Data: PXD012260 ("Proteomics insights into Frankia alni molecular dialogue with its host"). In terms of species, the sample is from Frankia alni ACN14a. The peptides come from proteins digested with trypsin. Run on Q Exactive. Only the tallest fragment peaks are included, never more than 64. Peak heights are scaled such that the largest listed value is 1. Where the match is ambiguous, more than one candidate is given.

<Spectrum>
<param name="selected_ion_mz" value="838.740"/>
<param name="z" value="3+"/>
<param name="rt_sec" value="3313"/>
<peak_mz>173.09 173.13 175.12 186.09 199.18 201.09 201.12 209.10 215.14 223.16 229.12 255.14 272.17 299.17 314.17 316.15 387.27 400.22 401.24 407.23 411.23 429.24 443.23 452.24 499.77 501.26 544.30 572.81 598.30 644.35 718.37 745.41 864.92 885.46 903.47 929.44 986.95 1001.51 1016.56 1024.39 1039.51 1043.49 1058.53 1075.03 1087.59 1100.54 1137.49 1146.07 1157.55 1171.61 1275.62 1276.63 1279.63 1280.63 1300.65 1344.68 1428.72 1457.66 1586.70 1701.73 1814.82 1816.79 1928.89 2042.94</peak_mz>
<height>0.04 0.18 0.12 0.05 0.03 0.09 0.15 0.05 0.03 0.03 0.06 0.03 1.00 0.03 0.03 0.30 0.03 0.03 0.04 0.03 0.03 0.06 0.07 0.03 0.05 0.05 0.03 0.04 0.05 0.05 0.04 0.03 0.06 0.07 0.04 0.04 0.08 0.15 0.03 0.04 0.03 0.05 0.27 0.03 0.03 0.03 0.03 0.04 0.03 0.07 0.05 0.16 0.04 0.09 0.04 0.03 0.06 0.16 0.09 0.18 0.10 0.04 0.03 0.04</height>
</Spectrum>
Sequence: SLDLLDEPAVVVESERMDEDPR (prob. 90%)
Modified residues: none | Calculated monoisotopic mass: 2513.1955 Da | Intensity explained: 43% | Bonds covered: 8 of 21 | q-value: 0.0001 | Protein: Glutamine amidotransferase type-2 domain-containing protein (FRAAL6624, Q0RBD9) | Protein positions: 219-240 | Species: Frankia alni | Order not shown by the fragments: S1-L2, P8-D20
Peak labels:
mz,ion
173.13,a2
175.12,y1
201.12,b2
229.12,int. LD
255.14,y2-NH3
272.17,y2
316.15,b3
401.24,a4
429.24,b4
864.92,y15²⁺
929.44,y16²⁺
986.95,y17²⁺
1043.49,y18²⁺
1157.55,y20²⁺